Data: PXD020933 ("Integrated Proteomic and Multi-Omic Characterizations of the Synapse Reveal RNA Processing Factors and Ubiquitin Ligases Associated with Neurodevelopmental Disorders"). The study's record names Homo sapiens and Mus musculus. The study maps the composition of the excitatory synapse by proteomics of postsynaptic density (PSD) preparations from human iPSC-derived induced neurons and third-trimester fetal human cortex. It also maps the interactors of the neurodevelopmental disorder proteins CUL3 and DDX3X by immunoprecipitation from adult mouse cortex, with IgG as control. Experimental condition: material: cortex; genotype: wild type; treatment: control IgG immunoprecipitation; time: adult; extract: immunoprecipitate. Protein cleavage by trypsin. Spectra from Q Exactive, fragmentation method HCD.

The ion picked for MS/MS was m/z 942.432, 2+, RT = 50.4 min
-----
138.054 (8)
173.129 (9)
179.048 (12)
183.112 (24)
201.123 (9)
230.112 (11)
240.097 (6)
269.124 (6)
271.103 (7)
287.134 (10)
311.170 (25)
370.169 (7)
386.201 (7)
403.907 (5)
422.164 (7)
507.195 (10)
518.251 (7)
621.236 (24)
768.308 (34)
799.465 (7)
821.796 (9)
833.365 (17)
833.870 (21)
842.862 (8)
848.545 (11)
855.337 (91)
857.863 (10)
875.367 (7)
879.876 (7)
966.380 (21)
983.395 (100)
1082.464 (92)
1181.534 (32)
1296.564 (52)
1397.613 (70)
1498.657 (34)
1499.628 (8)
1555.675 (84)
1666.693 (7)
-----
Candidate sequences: {"VTQGTTS[Formyl]VVQSFNRGDC[Carbamidomethyl]": "strong"}
Modified residues: formylation on S7 and carbamidomethylation on C17 | Elemental formula: C76H122N24O30S | Theoretical neutral mass: 1882.8479 Da | Bonds covered: 13 of 16 | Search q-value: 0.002 | Order not fixed by the main ion series: V1-T2, R14-D16
Matched peaks: 179.05 y1; 507.20 y4; 621.24 y5; 768.31 y6; 855.34 y7; 983.40 y8; 1082.46 y9; 1181.53 y10; 1296.56 y11; 1397.61 y12; 1498.66 y13; 1555.68 y14; 201.12 b2; 386.20 b4; 966.38 y8-NH3; 1666.69 y15-NH3; 833.37 y15-H2O 2+; 183.11 b2-H2O; 311.17 b3-H2O; 173.13 a2; 230.11 TQ internal; 269.12 TQG-H2O internal; 287.13 TQG internal; 833.87 y15-H2O 2+ isotope